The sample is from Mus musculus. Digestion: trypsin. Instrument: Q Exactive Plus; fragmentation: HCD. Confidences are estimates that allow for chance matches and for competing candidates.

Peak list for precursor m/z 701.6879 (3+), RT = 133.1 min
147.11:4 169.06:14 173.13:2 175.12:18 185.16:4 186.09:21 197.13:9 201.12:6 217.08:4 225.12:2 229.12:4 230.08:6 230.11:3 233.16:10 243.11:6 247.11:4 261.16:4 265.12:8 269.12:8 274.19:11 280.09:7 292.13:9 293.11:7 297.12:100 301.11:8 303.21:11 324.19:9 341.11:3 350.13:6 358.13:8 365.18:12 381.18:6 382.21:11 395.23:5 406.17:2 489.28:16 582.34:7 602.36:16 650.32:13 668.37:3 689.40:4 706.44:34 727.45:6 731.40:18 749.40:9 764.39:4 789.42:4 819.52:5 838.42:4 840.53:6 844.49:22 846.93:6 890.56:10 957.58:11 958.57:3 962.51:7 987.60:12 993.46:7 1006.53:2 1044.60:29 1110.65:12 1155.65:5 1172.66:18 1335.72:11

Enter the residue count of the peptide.
18 residues long.

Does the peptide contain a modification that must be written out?
Yes, list cyclisation to pyroglutamate on the N-terminus.

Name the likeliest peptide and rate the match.
[Gln->pyro-Glu]-QGQIDDQYQSLLELGEKR [fairly confident, 90%]

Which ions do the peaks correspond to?
ion	m/z
b2+	169.06
int(SL-CO)	173.13
y1+	175.12
int(GQ)	186.09
int(SL)	201.12
int(ID)	229.12
a3+	269.12
b3-NH3+	280.09
int(QY)	292.13
b3+	297.12
y2+	303.21
y4+	489.28
y5+	602.36
y11++	668.37
y6+	731.40
y14-H2O++	838.42
y7+	844.49
y8+	957.58
y9+	1044.60
y10-NH3+	1155.65
y10+	1172.66
y11+	1335.72

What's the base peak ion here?
The peak at m/z 297.12 comes from b3+, that is, the first 3 residues (QGQ), charge 1+.